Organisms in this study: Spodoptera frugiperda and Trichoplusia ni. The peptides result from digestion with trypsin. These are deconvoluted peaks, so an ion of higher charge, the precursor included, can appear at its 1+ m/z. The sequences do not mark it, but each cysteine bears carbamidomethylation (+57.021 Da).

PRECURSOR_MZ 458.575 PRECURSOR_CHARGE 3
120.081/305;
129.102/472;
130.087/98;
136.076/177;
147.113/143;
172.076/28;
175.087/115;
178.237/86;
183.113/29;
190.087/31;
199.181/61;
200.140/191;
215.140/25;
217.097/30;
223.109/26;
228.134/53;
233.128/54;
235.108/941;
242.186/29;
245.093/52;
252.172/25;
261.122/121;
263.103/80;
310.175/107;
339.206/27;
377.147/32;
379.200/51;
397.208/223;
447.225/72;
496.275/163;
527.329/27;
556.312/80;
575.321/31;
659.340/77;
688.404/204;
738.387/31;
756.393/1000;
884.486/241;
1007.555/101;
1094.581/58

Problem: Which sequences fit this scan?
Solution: DFNLKPYVSYK
Est. probability: 0.99

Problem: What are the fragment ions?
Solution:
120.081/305 [imm. F];
129.102/472 [y1-H2O];
130.087/98 [y1-NH3];
136.076/177 [imm. Y];
147.113/143 [y1];
172.076/28 [?];
175.087/115 [?];
178.237/86 [?];
183.113/29 [?];
190.087/31 [?];
199.181/61 [?];
200.140/191 [int NL-CO];
215.140/25 [?];
217.097/30 [?];
223.109/26 [?];
228.134/53 [int NL];
233.128/54 [int PY-CO];
235.108/941 [a2];
242.186/29 [int LK];
245.093/52 [b2-H2O];
252.172/25 [?];
261.122/121 [int PY];
263.103/80 [b2];
310.175/107 [y2];
339.206/27 [?];
377.147/32 [b3];
379.200/51 [y3-H2O];
397.208/223 [y3];
447.225/72 [int PYVS];
496.275/163 [y4];
527.329/27 [?];
556.312/80 [y9^2];
575.321/31 [?];
659.340/77 [y5];
688.404/204 [?];
738.387/31 [y6-H2O];
756.393/1000 [y6];
884.486/241 [y7];
1007.555/101 [?];
1094.581/58 [y9-NH3]